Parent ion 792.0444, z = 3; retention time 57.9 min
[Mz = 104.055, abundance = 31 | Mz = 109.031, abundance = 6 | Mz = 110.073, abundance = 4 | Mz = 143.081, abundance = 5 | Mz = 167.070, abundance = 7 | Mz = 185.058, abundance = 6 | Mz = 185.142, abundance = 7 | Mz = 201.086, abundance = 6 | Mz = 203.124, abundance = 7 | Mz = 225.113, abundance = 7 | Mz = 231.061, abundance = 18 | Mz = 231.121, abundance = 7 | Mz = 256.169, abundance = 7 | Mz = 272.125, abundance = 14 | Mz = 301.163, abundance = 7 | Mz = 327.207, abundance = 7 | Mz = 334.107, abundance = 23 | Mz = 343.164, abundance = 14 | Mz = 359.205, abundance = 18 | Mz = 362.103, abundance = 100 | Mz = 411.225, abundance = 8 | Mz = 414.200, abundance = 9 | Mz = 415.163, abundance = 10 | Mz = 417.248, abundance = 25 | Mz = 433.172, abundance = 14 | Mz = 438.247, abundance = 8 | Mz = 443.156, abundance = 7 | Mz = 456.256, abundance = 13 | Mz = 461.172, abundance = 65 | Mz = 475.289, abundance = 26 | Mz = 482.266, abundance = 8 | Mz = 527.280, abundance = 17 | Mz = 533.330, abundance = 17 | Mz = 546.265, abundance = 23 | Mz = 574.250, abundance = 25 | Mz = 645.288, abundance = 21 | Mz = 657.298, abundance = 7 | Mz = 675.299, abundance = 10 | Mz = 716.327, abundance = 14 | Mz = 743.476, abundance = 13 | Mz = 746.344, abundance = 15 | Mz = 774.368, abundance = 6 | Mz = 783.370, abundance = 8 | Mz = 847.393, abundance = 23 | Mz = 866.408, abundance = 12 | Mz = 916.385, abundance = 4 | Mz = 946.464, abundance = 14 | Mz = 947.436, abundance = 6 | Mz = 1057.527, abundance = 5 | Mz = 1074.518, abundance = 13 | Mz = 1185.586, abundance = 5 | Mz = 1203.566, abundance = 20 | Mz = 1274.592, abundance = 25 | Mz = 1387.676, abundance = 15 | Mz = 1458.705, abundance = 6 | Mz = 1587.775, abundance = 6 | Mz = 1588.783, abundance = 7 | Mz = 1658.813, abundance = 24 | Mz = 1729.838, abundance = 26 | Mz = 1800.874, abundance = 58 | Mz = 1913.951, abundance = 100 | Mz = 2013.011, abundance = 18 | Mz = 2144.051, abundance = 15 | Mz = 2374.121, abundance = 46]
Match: DDMVLAAAEALAEQVTAEHFDK
Probability: 0.99
Chemical formula: C102H160N26O37S
Theoretical neutral mass: 2373.1158 Da
Mass error: -1.9 ppm
Share of listed intensity explained: 73%
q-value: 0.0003
Precursor neutral mass: 2373.111 Da
Ion assignments:
104.055	M immonium
110.073	H immonium
143.081	internal AA
201.086	internal AE
231.061	b2
272.125	internal AAE
334.107	a3
362.103	b3
433.172	a4
443.156	b4-H2O
461.172	b4
546.265	y4
574.250	b5
645.288	b6
657.298	y5-H2O
675.299	y5
716.327	b7
746.344	y6
847.393	y7
946.464	y8
1074.518	y9
1203.566	y10
1274.592	y11
1387.676	y12
1458.705	y13
1587.775	y14
1588.783	y14 iso1
1658.813	y15
1729.838	y16
1800.874	y17
1913.951	y18
2013.011	y19
2144.051	y20
2374.121	prec

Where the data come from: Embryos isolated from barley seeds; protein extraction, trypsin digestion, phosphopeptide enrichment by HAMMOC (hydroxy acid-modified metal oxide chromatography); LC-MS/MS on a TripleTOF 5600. The sample: organism: Hordeum vulgare; material: seed embryo; extract: phosphopeptide enrichment (HAMMOC). The digestion used trypsin. Spectra from TripleTOF 5600.